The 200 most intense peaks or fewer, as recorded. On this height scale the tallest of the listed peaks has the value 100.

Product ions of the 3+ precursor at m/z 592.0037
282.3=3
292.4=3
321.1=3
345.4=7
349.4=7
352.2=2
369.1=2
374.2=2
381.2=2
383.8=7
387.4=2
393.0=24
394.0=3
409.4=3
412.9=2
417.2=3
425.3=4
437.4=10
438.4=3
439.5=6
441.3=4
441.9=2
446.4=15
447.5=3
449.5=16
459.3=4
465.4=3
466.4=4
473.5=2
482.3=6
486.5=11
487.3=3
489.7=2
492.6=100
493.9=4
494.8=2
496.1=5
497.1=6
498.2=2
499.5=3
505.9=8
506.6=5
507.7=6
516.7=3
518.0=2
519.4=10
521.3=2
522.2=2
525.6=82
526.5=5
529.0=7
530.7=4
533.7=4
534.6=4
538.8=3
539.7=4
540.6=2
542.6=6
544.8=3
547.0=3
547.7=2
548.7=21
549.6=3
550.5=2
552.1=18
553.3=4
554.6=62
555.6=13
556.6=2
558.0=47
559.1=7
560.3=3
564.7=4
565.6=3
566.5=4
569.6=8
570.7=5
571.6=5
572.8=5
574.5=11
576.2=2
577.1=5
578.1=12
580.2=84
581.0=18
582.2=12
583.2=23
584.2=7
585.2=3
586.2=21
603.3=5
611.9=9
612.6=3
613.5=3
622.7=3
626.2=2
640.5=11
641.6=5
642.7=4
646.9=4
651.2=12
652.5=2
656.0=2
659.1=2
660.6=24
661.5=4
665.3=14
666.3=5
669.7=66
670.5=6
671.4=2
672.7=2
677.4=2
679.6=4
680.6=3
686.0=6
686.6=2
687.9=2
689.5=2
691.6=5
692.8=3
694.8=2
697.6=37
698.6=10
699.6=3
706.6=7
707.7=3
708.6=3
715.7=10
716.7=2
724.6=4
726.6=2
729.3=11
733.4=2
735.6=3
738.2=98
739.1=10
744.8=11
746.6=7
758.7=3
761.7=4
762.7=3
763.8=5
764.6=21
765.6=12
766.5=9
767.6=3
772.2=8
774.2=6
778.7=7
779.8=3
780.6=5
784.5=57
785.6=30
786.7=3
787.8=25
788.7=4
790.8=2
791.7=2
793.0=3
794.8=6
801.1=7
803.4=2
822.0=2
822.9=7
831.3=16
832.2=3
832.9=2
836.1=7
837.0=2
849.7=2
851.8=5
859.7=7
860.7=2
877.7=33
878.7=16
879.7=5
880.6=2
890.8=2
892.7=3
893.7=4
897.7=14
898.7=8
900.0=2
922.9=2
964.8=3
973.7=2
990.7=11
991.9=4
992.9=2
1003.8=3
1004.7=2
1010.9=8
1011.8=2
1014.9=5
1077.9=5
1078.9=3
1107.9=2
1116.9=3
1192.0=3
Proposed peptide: LSVHDLVLLSGGHTIGR
Conf.: 99%
Alternative assignments: -
Formula: C78H132N24O23
Monoisotopic mass: 1772.9897 Da
Matched intensity: 53%
Bonds covered: 14 of 16
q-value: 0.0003
Order not fixed by the main ion series: L6-V7, G16-R17
What each peak is:
* 492.6 = y14(3+)
* 738.2 = y14(2+)
* 525.6 = y15(3+)
* 669.7 = y13(2+)
* 554.6 = y16(3+)
* 784.5 = y8
* 697.6 = y7
* 877.7 = b8
* 785.6 = y8 iso1
* 787.8 = y15(2+)
* 660.6 = y13-18(2+)
* 393.0 = y8(2+)
* 583.2 = y5
* 586.2 = p-18(3+)
* 764.6 = b7
* 449.5 = y9(2+)
* 831.3 = y16(2+)
* 878.7 = b8 iso1
* 446.4 = y4
* 665.3 = b13(2+) or b6
* 897.7 = y9
* 765.6 = b7 iso1
* 990.7 = b9
* 640.5 = y6
* 715.7 = b14(2+)
* 437.4 = b4
* 698.6 = y7 iso1
* 611.9 = y12(2+)
* 772.2 = b15(2+)
* 1010.9 = y10
* 898.7 = y9 iso1
* 345.4 = y3
* 584.2 = y5 iso1
* 641.6 = y6 iso1
* 991.9 = b9 iso1
* 447.5 = y4 iso1
* 438.4 = b4 iso1
* 1011.8 = y10 iso1

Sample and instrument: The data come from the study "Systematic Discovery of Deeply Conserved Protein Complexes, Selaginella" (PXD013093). Organism of origin: Selaginella moellendorffii. Experimental condition: run type: fraction series; material: green tissue; extract: native protein extract, size exclusion chromatography; fraction: SEC fraction 30. Proteins were proteolysed with trypsin. Spectrometer: Orbitrap Fusion Lumos. Fragments were measured at unit resolution, so match them within 0.5 m/z.